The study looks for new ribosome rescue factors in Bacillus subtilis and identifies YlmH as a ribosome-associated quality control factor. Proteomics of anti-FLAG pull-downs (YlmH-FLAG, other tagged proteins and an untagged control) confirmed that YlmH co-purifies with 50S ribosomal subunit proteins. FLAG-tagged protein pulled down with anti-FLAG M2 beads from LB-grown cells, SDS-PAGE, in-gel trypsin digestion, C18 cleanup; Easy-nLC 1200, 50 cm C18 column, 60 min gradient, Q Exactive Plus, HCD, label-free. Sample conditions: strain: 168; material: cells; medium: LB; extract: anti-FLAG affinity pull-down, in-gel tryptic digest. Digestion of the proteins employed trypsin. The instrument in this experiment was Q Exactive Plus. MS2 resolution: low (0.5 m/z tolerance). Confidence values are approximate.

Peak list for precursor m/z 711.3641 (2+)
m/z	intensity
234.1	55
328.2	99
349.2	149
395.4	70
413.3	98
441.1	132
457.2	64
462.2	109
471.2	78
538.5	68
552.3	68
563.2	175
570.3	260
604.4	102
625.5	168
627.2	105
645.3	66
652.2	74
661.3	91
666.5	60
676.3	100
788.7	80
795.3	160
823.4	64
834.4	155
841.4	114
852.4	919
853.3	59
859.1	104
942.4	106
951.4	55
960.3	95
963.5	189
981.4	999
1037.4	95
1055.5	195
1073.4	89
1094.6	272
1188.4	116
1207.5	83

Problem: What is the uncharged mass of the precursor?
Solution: The calculation (m/z − 1.00728) × 2 returns 1420.714 Da.

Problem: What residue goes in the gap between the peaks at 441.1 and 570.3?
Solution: Here the gap is 129.2, a match for glutamate (E) with its residue mass of 129.0.

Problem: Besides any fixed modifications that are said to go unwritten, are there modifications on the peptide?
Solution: No.

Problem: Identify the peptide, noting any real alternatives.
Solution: VDLLEGTMTIDSK
Match confidence: 0.99
Next best: nothing close

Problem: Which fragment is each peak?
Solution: y2 (234.1) | y3 (349.2) | y4 (462.2) | y5 (563.2) | y7 (795.3) | y8 (852.4) | y9 (981.4) | y10 (1094.6) | y11 (1207.5) | y11++ (604.4) | b3 (328.2) | b4 (441.1) | b5 (570.3) | b6 (627.2) | b9 (960.3) | b10 (1073.4) | b11 (1188.4) | y6-H2O (676.3) | y8-H2O (834.4) | y9-H2O (963.5) | b5-H2O (552.3) | b8-H2O (841.4) | b9-H2O (942.4) | b10-H2O (1055.5) | a4 (413.3) | y8 iso1 (853.3)

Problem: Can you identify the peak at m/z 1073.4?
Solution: The signal at m/z 1073.4 corresponds to b10, namely the first 10 residues (VDLLEGTMTI), charge 1+.

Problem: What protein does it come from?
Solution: Signal transduction histidine-protein kinase/phosphatase DegS (degS, P13799), residues 358 to 370.

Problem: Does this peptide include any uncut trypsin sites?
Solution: There are none.